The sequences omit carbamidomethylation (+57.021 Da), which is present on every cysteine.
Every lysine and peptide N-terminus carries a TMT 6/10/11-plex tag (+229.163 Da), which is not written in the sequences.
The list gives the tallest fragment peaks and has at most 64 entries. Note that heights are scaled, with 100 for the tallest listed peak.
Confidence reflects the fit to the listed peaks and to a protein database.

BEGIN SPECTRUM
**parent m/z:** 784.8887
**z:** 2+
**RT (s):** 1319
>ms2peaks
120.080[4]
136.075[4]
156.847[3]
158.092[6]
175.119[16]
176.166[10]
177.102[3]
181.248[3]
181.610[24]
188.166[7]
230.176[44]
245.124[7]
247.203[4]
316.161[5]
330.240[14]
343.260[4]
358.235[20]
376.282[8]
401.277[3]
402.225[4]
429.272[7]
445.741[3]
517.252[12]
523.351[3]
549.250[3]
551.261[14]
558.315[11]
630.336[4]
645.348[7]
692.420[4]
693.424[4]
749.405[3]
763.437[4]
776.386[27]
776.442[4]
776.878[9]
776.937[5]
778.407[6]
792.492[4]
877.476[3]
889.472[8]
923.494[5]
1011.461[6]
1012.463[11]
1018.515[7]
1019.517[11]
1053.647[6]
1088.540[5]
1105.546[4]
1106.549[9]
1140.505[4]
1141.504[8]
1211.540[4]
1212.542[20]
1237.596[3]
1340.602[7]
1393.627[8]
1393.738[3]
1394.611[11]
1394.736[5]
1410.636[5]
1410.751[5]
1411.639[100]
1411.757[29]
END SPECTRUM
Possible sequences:
  QAESMLESMASR, firm
Modified residues: only the fixed ones | Precursor mass error: +5.8 ppm | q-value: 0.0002 | Organism: Escherichia coli | Neutral mass: 1567.763 Da | Order not fixed by the main ion series: M9-S11
Peak assignments:
158.092 → y1-17
175.119 → y1
245.124 → y2-17
316.161 → y3-17
330.240 → a1
358.235 → b1
401.277 → a2
429.272 → b2
551.261 → y5
558.315 → b3
645.348 → b4
776.386 → b5
889.472 → b6
1011.461 → y9
1018.515 → b7
1088.540 → b8-17
1105.546 → b8
1140.505 → y10
1211.540 → y11

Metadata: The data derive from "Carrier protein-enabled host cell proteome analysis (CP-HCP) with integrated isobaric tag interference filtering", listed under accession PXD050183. The sample under study is from Escherichia coli. The sample: strain: DH5-alpha; material: cell lysate digest; medium: LB broth. The digestion used trypsin. The instrument in this experiment was Orbitrap Fusion; ions were fragmented by HCD.